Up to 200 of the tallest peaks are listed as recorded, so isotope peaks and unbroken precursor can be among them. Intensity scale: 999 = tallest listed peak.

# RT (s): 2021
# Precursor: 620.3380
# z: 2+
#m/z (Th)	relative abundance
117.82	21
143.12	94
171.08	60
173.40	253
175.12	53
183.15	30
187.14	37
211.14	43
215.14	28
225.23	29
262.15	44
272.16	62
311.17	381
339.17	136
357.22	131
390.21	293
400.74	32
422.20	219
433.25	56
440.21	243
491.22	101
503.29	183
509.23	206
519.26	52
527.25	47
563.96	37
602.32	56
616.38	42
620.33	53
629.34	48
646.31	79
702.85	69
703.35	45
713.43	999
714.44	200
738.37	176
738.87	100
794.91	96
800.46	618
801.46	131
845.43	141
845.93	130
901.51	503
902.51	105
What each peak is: y1+ (175.12), y2+ (262.15), y4+ (390.21), y5+ (503.29), y6+ (616.38), y7+ (713.43), y7++ (357.22), y8+ (800.46), y8++ (400.74), y9+ (901.51), b4+ (339.17), b5+ (440.21), b6+ (527.25), b5-H2O+ (422.20), b6-H2O+ (509.23), a4+ (311.17), int PI-CO (183.15), int PI (211.14), int GIT (272.16), y7+ iso1 (714.44), y8+ iso1 (801.46), y9+ iso1 (902.51)
Match: (pyro)-QGGITSPIIGASR
Assignment confidence: 0.99
Calculated mass: 1238.6619 Da | Precursor error: -0.4 ppm | Cleavages seen: 8 of 12 | Source protein: L-glyceraldehyde 3-phosphate reductase (gpr3, A0A0D8FSN1) | Measured neutral mass: 1238.661 Da | Stretches of unproven order: Q1-I4, G10-A11

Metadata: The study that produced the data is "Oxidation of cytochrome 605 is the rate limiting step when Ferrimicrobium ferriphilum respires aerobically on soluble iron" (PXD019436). The biological source of the sample is Ferrimicrobium acidiphilum DSM 19497. Sample details: run type: fraction series; strain: DSM 19497; material: cells; fraction: basic reverse phase fraction 09. Digestion was done with trypsin. Data were collected with HCD fragmentation on Orbitrap Fusion.